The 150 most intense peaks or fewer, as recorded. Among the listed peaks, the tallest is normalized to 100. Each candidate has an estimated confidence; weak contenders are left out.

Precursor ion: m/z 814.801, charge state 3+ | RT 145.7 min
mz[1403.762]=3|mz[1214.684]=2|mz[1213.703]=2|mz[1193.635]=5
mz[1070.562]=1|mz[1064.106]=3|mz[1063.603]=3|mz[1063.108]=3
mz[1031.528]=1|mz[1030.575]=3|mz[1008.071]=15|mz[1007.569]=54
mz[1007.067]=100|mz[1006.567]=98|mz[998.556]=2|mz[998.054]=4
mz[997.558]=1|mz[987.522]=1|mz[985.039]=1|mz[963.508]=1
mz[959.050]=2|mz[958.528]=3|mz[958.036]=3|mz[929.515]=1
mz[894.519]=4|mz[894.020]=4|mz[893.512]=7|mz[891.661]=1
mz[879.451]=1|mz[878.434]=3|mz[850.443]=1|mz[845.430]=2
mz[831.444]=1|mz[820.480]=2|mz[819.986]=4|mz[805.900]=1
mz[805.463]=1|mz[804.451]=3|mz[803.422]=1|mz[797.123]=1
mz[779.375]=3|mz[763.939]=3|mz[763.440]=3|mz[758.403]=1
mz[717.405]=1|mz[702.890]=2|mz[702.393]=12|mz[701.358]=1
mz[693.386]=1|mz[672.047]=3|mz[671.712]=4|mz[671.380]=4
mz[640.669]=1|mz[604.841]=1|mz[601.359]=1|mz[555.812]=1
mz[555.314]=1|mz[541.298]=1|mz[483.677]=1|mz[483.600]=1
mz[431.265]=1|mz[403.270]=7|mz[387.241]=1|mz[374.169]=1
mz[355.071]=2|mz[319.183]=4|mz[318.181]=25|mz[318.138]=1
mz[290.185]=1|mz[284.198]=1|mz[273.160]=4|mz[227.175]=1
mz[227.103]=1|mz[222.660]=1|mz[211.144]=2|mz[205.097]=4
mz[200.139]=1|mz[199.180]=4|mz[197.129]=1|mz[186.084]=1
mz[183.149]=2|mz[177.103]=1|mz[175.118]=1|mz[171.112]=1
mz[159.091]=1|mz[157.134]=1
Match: FGLIPEFIGRVPVNVSLQSLTR
Estimated probability: 0.90
PTMs: none; Molecular formula: C113H184N30O30; Monoisotopic mass: 2441.3795 Da; Bond coverage: 9 of 21; Taxon: [Clostridium] asparagiforme; Neutral mass: 2441.381 Da; Stretches of unproven order: F1-G2, F7-I8, G9-V11, P12-V15, S16-T21
Peaks accounted for: 171.112 = GL internal; 175.118 = y1; 177.103 = a2; 183.149 = IP-CO internal; 197.129 = VP internal; 199.180 = LI-CO internal; 205.097 = b2; 211.144 = IP internal; 227.103 = PE internal; 227.175 = LI internal; 284.198 = GLI internal; 290.185 = a3; 318.181 = b3; 319.183 = b3 M+1; 374.169 = PEF internal; 403.270 = a4; 431.265 = b4; 763.440 = y14++; 763.939 = y14++ M+1; 804.451 = y7; 819.986 = b15++; 820.480 = b15++ M+1; 893.512 = y16++; 894.020 = y16++ M+1; 894.519 = y16++ M+2; 958.036 = y17++; 997.558 = y18-H2O++; 998.054 = y18-NH3++; 998.556 = y18-NH3++ M+1; 1006.567 = y18++; 1007.067 = y18++ M+1; 1007.569 = y18++ M+2; 1008.071 = y18++ M+3; 1063.108 = y19++; 1063.603 = y19++ M+1; 1064.106 = y19++ M+2; 1213.703 = y11

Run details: Conditions of this sample: material: cell lysate; treatment: vehicle (DMSO); time: 4 h. Proteins were subjected to digestion with trypsin. The measurements were made on Orbitrap Fusion.